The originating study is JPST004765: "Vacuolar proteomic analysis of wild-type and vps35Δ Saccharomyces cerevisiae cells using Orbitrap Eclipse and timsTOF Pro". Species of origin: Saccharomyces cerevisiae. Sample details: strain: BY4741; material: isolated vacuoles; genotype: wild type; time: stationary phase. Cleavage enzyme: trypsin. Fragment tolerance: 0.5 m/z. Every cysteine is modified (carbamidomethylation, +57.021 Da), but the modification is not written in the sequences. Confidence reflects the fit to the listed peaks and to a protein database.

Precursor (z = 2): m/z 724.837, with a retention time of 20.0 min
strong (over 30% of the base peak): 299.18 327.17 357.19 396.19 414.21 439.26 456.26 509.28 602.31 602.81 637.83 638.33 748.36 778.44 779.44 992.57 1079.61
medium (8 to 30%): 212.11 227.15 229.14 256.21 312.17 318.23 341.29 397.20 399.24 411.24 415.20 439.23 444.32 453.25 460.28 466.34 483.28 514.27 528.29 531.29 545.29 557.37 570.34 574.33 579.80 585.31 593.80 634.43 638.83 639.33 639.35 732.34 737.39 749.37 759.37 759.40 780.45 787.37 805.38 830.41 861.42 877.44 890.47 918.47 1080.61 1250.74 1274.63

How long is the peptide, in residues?
Residue count: 13.

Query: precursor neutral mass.
Neutral mass = 2 × (m/z − 1.00728) = 1447.659 Da.

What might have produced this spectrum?
YYSIYDLGNNAVG 0.99

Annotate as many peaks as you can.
{"a2": 299.18, "b2": 327.17, "b3-H2O": 396.19, "b3": 414.21, "b3 M+1": 415.20, "y5-H2O": 456.26, "b4-H2O": 509.28, "y6-NH3": 514.27, "y6": 531.29, "y8": 759.40, "b6-H2O": 787.37, "b6": 805.38, "b7": 918.47, "b11": 1274.63}

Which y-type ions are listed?
y6 and y8.